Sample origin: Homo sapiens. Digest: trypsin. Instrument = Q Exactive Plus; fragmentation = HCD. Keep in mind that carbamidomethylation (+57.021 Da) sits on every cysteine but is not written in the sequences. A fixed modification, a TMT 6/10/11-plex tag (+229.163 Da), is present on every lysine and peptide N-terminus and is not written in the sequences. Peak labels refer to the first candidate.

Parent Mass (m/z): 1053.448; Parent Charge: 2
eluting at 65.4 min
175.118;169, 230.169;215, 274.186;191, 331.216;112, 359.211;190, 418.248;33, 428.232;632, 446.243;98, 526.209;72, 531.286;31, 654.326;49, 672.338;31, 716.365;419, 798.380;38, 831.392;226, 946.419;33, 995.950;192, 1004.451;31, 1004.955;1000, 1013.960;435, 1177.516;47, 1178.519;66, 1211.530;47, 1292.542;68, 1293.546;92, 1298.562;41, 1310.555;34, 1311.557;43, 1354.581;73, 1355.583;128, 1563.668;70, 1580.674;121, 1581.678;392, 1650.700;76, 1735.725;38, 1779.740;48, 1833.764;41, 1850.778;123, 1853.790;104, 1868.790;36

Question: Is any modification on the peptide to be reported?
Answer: Yes, it is modified: phosphorylation on S2.

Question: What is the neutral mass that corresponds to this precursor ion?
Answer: Evaluating 2 × (m/z − 1.00728) gives 2104.881 Da.

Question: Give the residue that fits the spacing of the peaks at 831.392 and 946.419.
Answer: A difference of 115.027 is observed; it matches aspartate (D), residue mass 115.027.

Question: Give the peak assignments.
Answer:
y1: 175.12
intact tag: 230.17
y2: 274.19
a1: 331.22
b1: 359.21
b2-H3PO4: 428.23
b2: 526.21
y4: 531.29
b4-H3PO4: 654.33
y6: 716.37
b6-H3PO4: 798.38
y7: 831.39
y8: 946.42
parent-H3PO4^2: 1004.45
b9-H3PO4: 1177.52
b9-H3PO4+i: 1178.52
b10-H3PO4: 1292.54
b10-H3PO4+i: 1293.55
y12: 1354.58
y14: 1580.67

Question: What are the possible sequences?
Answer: ES(+79.97)PEGSYTDDANQEVR
Match confidence: near certain, 99%